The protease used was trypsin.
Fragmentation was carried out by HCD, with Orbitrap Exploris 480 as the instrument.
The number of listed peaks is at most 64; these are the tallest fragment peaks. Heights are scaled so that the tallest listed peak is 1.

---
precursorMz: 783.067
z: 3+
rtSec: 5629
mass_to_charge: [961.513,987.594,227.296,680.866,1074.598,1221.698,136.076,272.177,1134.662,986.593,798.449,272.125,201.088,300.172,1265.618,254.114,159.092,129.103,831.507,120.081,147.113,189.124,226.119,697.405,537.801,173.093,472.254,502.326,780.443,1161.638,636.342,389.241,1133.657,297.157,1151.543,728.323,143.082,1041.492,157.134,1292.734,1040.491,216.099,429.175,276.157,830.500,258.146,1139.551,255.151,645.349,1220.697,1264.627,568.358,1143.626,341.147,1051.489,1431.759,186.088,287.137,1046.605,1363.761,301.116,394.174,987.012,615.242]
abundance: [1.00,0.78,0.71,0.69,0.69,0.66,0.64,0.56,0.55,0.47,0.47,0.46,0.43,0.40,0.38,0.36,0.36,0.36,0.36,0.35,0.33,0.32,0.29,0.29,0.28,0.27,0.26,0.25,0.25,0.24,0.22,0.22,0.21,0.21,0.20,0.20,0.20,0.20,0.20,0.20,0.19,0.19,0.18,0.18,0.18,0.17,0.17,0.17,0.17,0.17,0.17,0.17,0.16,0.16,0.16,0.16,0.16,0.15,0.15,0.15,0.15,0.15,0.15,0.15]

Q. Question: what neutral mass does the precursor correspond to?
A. Result 2346.179 Da; calc: (m/z − 1.00728) × 3.

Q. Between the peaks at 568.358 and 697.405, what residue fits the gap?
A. Observed difference: 129.047. Matching residue: glutamate (E). Residue mass: 129.043.

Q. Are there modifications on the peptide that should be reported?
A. Negative.

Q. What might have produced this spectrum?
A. RVQLAETYLSQAALGDANADAIG (very high)

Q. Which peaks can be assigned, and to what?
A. 136.076 -> imm. Y | 189.124 -> y2 | 287.137 -> int SQA | 301.116 -> int DAN | 472.254 -> b8-H2O^2+ | 537.801 -> b9^2+ | 568.358 -> b5 | 636.342 -> b11-H2O^2+ | 645.349 -> b11^2+ | 680.866 -> b12^2+ | 697.405 -> b6 | 728.323 -> y8-H2O | 780.443 -> b7-H2O | 798.449 -> b7 | 961.513 -> b8 | 987.012 -> b19^2+ | 1041.492 -> y12-NH3 | 1046.605 -> a9 | 1074.598 -> b9 | 1143.626 -> b10-H2O | 1161.638 -> b10 | 1431.759 -> b13

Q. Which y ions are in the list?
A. y2.

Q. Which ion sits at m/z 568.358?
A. m/z 568.358 is identified as b5, representing the first 5 residues (RVQLA), charge 1+.

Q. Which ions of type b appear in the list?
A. b5, b6, b7, b8, b9, b10, b11, b12, b13 and b19.